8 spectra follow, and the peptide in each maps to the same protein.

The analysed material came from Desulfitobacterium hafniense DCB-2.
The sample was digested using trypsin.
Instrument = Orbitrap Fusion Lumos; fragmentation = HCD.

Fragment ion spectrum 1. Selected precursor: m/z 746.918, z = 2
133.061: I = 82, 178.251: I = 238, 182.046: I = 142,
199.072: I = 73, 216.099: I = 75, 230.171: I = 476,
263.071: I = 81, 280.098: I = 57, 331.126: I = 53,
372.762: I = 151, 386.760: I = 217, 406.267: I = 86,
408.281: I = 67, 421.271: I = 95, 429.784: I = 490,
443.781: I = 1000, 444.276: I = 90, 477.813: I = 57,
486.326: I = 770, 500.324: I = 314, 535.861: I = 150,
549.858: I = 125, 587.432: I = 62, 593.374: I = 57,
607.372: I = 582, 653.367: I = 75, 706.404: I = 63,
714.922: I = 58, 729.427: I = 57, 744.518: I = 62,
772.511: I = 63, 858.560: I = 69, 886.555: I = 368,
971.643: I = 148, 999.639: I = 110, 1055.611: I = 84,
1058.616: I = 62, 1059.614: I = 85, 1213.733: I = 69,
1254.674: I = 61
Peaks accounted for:
y_1 +N	133.061
y_2 +M(ox)	280.098
b_1 +(tmt)-K(tmt)	587.432
b_3 +GQ	772.511
b_4 +N	886.555
b_4²⁺	443.781
b_5 +I	999.639
b_5²⁺	500.324
b_6²⁺ +V	549.858
b_7 +D	1213.733
b_7²⁺	607.372
y_2-CH4SO	216.099
y_2-NH3	263.071
y_3-CH4SO	331.126
a_3	744.518
a_4	858.560
a_5	971.643
precursor-CH4SO²⁺	714.922
whole tag	230.171
Candidate: (tmt)-K(tmt)GQNIVDM(ox)N, probability 0.99

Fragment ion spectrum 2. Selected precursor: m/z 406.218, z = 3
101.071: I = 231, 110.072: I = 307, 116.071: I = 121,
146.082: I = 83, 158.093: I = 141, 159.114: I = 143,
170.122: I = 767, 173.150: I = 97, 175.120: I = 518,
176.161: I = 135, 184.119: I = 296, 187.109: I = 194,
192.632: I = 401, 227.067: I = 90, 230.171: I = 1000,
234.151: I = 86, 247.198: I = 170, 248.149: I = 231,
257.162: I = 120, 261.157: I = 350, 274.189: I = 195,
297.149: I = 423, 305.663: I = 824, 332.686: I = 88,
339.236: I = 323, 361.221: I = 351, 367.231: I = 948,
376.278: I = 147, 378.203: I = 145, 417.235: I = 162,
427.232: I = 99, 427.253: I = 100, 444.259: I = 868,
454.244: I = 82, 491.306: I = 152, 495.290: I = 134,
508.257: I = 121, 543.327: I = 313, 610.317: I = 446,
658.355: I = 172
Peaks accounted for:
y_1 +R	175.120
y_2 +V	274.189
y_3 +S	361.221
y_4 +M(ox)	508.257
b_1 +(tmt)-H	367.231
b_1²⁺	184.119
b_2 +Q	495.290
b_2²⁺	248.149
b_3 +D	610.317
b_3²⁺	305.663
y_1-NH3	158.093
y_2-NH3	257.162
y_4-CH4SO	444.259
y_5-CH4SO	543.327
y_6-CH4SO	658.355
b_3-NH3²⁺	297.149
a_1	339.236
SV-CO internal	159.114
SV internal	187.109
imm Q	101.071
imm H	110.072
whole tag	230.171
Candidate: (tmt)-HQDVM(ox)SVR, probability 0.99

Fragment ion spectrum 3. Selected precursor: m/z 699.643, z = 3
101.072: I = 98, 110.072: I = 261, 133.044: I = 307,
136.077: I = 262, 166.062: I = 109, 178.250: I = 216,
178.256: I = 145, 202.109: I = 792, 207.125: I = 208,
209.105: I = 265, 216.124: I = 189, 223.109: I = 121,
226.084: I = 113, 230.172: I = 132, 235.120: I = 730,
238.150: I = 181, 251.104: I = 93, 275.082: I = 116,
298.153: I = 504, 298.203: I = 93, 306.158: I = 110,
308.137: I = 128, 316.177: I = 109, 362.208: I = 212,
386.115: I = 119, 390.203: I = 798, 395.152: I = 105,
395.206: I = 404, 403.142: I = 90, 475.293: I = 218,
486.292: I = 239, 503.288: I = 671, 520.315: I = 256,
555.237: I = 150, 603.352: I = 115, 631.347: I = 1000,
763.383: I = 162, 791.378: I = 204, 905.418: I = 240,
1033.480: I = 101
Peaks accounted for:
y_3 +HAA	298.153
y_4 +P	395.206
y_5 +C(cam)	555.237
b_1 +(tmt)-C(cam)	390.203
b_2 +I	503.288
b_3 +Q	631.347
b_4 +C(cam)	791.378
b_5 +N	905.418
b_6 +Q	1033.480
a_1	362.208
a_2	475.293
a_3	603.352
a_4	763.383
PH-CO internal	207.125
HA internal	209.105
SY-CO internal	223.109
PH internal	235.120
SY internal	251.104
C(cam)N internal	275.082
PHA internal	306.158
C(cam)PH internal	395.152
QC(cam)N internal	403.142
imm Q	101.072
imm H	110.072
imm C(cam)	133.044
imm Y	136.077
whole tag	230.172
Candidate: (tmt)-C(cam)IQC(cam)NQC(cam)SYVC(cam)PHAA, probability 0.99

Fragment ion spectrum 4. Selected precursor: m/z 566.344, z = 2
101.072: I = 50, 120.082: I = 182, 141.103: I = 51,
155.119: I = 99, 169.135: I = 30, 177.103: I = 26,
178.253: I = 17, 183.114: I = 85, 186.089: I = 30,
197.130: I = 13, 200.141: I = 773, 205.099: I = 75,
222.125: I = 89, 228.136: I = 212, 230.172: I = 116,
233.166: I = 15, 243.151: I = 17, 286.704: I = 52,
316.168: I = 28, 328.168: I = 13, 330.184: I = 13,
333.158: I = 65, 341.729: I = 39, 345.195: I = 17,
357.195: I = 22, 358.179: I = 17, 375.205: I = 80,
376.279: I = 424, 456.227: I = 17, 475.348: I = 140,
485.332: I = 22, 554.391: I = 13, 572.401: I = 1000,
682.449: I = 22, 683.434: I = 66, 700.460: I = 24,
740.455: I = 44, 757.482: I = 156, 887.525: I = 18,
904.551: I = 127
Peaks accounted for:
y_1 +K(tmt)	376.279
y_2 +V	475.348
y_3 +P	572.401
y_4 +Q	700.460
y_5 +G	757.482
y_6 +F	904.551
b_2 +NI	228.136
b_3 +F	375.205
y_3-H2O	554.391
y_4-H2O	682.449
y_4-NH3	683.434
y_5-NH3	740.455
y_6-NH3	887.525
b_3-H2O	357.195
b_3-NH3	358.179
a_2	200.141
PV-CO internal	169.135
FG-CO internal	177.103
GQ internal	186.089
PV internal	197.130
FG internal	205.099
FGQ internal	333.158
imm Q	101.072
imm F	120.082
whole tag	230.172
Candidate: NIFGQPVK(tmt), probability 0.99

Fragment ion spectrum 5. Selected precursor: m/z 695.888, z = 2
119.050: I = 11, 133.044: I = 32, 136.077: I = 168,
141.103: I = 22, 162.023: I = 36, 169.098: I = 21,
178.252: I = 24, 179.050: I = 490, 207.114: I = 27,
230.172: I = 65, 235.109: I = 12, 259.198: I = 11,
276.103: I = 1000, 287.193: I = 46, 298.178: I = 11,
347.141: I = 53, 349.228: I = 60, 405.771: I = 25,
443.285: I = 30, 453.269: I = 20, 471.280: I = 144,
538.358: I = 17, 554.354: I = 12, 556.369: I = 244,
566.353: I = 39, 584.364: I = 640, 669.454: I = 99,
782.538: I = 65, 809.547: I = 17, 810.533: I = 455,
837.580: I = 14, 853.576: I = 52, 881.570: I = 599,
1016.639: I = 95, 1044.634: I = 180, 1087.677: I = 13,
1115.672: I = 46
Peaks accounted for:
y_1 +C(cam)	179.050
y_2 +P	276.103
y_3 +A	347.141
b_1 +(tmt)-G	287.193
b_3 +PS	471.280
b_4 +I	584.364
b_6 +II	810.533
b_7 +A	881.570
b_8 +Y	1044.634
b_9 +A	1115.672
b_3-H2O	453.269
b_4-H2O	566.353
a_1	259.198
a_3	443.285
a_4	556.369
a_6	782.538
a_7	853.576
a_8	1016.639
a_9	1087.677
AP-CO internal	141.103
AP internal	169.098
AY-CO internal	207.114
AY internal	235.109
PSI internal	298.178
imm C(cam)	133.044
imm Y	136.077
whole tag	230.172
Candidate: (tmt)-GPSIIIAYAPC(cam), probability 0.99

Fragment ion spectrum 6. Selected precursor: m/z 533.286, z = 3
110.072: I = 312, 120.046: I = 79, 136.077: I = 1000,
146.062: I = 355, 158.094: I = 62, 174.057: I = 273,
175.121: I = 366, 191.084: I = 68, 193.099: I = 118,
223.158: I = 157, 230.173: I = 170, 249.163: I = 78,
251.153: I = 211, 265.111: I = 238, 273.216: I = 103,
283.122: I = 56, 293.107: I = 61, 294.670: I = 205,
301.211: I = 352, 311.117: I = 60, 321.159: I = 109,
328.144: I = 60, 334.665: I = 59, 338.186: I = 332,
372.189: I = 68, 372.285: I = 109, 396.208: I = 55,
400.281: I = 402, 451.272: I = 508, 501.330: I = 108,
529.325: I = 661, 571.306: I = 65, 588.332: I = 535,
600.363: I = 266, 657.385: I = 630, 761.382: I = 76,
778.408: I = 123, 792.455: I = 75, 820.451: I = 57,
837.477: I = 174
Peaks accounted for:
y_1 +R	175.121
y_2 +Y	338.186
y_3 +L	451.272
y_4 +H	588.332
y_4²⁺	294.670
y_5 +W(kyn)	778.408
b_1 +(tmt)-A	301.211
b_2 +V	400.281
b_3 +E	529.325
b_4 +A	600.363
b_5 +G	657.385
b_6 +Y	820.451
y_1-NH3	158.094
y_2-NH3	321.159
y_4-NH3	571.306
y_5-NH3	761.382
a_1	273.216
a_2	372.285
a_3	501.330
a_6	792.455
HL-CO internal	223.158
HL internal	251.153
W(kyn)H internal	328.144
imm H	110.072
imm Y	136.077
whole tag	230.173
Candidate: (tmt)-AVEAGYW(kyn)HLYR, probability 0.90

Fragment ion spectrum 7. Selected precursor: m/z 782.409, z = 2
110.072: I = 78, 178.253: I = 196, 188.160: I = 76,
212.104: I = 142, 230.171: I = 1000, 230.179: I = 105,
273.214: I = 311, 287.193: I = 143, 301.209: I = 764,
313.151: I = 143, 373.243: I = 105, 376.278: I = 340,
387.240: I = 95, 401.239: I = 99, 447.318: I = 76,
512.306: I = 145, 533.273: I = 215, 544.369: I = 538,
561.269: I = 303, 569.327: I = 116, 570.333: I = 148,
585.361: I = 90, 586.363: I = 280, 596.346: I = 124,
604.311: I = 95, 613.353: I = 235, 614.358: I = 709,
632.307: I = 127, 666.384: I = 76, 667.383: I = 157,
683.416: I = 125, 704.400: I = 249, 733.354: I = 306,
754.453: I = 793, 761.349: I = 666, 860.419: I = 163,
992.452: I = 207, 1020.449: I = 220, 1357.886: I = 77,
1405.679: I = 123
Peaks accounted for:
y_1 +K(tmt)	376.278
y_2 +A	447.318
y_3 +P	544.369
y_4 +C(cam)	704.400
b_1 +(tmt)-G	287.193
b_2 +N	401.239
b_3 +C(cam)	561.269
b_4 +A	632.307
b_5 +E	761.349
b_6 +V	860.419
b_7 +C(cam)	1020.449
a_2	373.243
a_3	533.273
a_4	604.311
a_5	733.354
a_7	992.452
whole tag	230.171
Candidate: (tmt)-GNC(cam)AEVC(cam)PAK(tmt), probability 0.99

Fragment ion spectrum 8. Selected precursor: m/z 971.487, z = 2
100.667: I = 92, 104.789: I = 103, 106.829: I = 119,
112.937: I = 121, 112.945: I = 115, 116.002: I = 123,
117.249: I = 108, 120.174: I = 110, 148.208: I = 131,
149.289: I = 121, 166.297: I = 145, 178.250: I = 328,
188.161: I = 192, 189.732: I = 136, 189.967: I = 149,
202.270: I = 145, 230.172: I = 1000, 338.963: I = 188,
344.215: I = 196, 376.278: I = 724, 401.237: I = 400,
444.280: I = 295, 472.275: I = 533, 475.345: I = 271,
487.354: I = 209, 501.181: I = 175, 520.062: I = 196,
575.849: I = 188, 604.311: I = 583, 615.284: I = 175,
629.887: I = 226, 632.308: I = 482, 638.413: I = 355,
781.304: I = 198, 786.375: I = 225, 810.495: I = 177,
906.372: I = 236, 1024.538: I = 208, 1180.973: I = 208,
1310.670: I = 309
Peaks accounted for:
y_1 +K(tmt)	376.278
y_2 +V	475.345
y_3 +Y	638.413
y_5 +TA	810.495
y_10	1310.670
b_1 +(tmt)-N	344.215
b_2 +G	401.237
b_3 +A	472.275
b_4 +C(cam)	632.308
b_6 +PG	786.375
b_4-NH3	615.284
a_3	444.280
a_4	604.311
PGC(cam)GE internal	501.181
whole tag	230.172
Candidate: (tmt)-NGAC(cam)PGC(cam)GETAYVK(tmt), probability 0.99

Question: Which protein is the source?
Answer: Pyruvate:ferredoxin oxidoreductase (Dhaf_0054, B8FY18).

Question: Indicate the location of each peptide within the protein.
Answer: NIFGQPVK (49-56), HQDVMSVR (126-133), KGQNIVDMN (591-599), CIQCNQCSYVCPHAA (691-705), GNCAEVCPAK (751-760), NGACPGCGETAYVK (811-824), GPSIIIAYAPC (1065-1075), AVEAGYWHLYR (1094-1104).

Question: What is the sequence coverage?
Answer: Of the 1176 residues in the protein, the peptides cover 86, or 7%.